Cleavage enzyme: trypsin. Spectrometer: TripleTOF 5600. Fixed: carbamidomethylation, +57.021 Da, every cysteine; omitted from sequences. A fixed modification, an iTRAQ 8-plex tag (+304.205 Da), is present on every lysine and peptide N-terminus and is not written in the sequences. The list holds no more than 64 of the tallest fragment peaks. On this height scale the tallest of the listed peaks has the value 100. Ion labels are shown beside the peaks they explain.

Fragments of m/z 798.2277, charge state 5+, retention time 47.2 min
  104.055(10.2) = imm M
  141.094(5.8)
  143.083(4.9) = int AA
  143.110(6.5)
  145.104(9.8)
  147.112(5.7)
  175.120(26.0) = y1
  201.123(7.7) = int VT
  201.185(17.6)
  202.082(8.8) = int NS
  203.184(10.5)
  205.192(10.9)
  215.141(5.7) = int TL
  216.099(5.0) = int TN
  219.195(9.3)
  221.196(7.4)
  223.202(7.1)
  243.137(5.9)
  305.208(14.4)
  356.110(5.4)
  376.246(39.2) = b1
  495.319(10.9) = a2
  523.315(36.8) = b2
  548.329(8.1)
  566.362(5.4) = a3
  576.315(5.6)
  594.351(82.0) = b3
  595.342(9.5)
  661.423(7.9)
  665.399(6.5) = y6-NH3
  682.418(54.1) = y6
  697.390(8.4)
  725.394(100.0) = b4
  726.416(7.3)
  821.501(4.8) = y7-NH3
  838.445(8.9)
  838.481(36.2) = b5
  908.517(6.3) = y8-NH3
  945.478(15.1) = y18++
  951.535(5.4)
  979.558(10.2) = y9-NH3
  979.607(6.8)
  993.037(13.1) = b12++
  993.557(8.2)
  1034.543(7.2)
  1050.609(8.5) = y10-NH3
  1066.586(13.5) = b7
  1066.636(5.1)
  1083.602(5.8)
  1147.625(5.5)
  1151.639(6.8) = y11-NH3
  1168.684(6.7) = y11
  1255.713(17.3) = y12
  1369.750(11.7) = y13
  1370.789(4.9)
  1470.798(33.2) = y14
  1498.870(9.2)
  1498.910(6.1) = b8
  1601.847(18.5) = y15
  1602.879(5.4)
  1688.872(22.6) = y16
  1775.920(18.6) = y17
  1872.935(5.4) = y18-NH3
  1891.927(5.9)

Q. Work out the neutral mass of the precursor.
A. Taking the proton mass 1.00728 off the m/z and then multiplying by 5 gives 3986.102 Da.

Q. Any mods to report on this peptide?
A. No modifications to list.

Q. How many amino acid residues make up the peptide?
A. Peptide length = 31 residues.

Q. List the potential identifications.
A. AFAMIIDKLEEDINSSMTNSTAASRPPVTLR [99%]

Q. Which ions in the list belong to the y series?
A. y1, y6, y11, y12, y13, y14, y15, y16, y17 and y18.

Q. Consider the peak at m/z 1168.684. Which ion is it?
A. The ion y11 accounts for m/z 1168.684: the last 11 residues (TAASRPPVTLR), charge 1+.

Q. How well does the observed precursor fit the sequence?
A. The mass error is -1.1 ppm, as the calculated m/z is 798.2286.